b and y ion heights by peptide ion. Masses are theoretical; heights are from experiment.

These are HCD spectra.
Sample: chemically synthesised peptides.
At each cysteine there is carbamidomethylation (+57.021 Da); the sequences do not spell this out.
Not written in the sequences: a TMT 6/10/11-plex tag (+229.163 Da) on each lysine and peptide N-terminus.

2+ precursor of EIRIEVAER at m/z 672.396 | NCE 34
175.1190   1000 y1+
304.1616   50 y2+
359.2128   440 b1+
375.1987   70 y3+
435.7660   150 b5++
472.2969   160 b2+
474.2671   200 y4+
485.3002   30 b6++
493.2931   240 y8++
520.8187   40 b7++
585.3400   70 b8++
603.3097   60 y5+
628.3979   90 b3+
716.3937   170 y6+
870.5247   120 b5+
1040.6301   40 b7+

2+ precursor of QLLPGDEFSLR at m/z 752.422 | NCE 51
175.1190   370 y1+
288.2030   60 y2+
358.2288   1000 b1+
375.2350   30 y3+
471.3128   410 b2+
522.3035   70 y4+
584.3969   140 b3+
651.3461   80 y5+
853.4981   30 b6+
920.4472   20 y8+

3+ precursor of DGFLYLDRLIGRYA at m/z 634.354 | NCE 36
345.1971   280 b1+
402.2186   130 b2+
409.2194   60 y3+
424.7587   1000 y7++
466.2408   410 y4+
482.2722   60 y8++
538.8142   30 y9++
549.2870   490 b3+
579.3250   320 y5+
605.3269   250 b8++
620.3458   90 y10++
661.8690   90 b9++
662.3711   840 b4+
676.8879   40 y11++
692.4090   300 y6+
718.4109   80 b10++
746.9217   190 b11++
778.9328   280 y13++
825.4344   340 b5+
848.5101   30 y7+
938.5185   50 b6+
1053.5454   150 b7+

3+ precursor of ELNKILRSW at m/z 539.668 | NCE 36
205.0972   179 y1+
292.1292   167 y2+
359.2128   238 b1+
448.2303   71 y3+
472.2969   1000 b2+
516.3318   48 y6++
528.8445   833 b5++
561.3143   107 y4+
573.3533   60 y7++
585.3865   512 b6++
629.8953   381 y8++
674.3984   83 y5+

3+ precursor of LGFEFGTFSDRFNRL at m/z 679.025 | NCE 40
132.1019   20 y1+
288.2030   40 y2+
343.2543   230 b1+
353.2114   300 y5++
400.2757   370 b2+
402.2459   60 y3+
410.7249   30 y6++
454.2408   10 y7++
527.7751   30 y8++
547.3442   530 b3+
549.3143   120 y4+
606.8096   20 y10++
676.3867   1000 b4+
680.3439   100 y11++
705.4155   70 y5+
743.8801   30 b11++
744.8651   20 y12++
818.3994   20 y13++
823.4551   130 b5+
846.9101   160 y14++
874.4357   130 b13++
880.4766   230 b6+
981.5243   80 b7+
1128.5928   20 b8+
1330.6517   40 b10+

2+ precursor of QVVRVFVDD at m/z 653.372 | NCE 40
134.0448   81 y1+
249.0717   257 y2+
356.7370   662 b4++
358.2288   824 b1+
406.2712   149 b5++
457.2972   1000 b2+
479.8054   365 b6++
529.3396   176 b7++
556.3656   432 b3+
586.8531   905 b8++
712.4667   54 b4+
750.3781   68 y6+
849.4465   135 y7+
948.5149   203 y8+

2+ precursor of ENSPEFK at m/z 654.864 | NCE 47
359.2128   1000 b1+
376.2757   800 y1+
473.2557   850 b2+
523.3442   750 y2+
560.2878   540 b3+
652.3867   100 y3+
657.3405   50 b4+
749.4395   500 y4+
786.3831   280 b5+
836.4716   110 y5+
933.4515   70 b6+
950.5145   100 y6+

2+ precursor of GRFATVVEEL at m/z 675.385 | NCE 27
132.1019   50 y1+
261.1445   30 y2+
381.7266   20 b5++
390.1871   40 y3+
431.2608   80 b6++
443.2928   10 b2+
480.7950   180 b7++
489.2555   20 y4+
545.3163   470 b8++
588.3239   10 y5+
609.8376   1000 b9++
762.4460   10 b5+
861.5144   40 b6+
960.5828   80 b7+
1089.6254   70 b8+
1218.6680   20 b9+

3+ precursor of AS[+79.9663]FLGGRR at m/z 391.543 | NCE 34
175.1190   1000 y1+
194.6244   60 y3++
223.1351   300 y4++
279.6772   200 y5++
301.2073   210 b1+
353.2114   310 y6++
388.2415   220 y3+
445.2630   650 y4+
468.2057   30 b2+
558.3470   80 y5+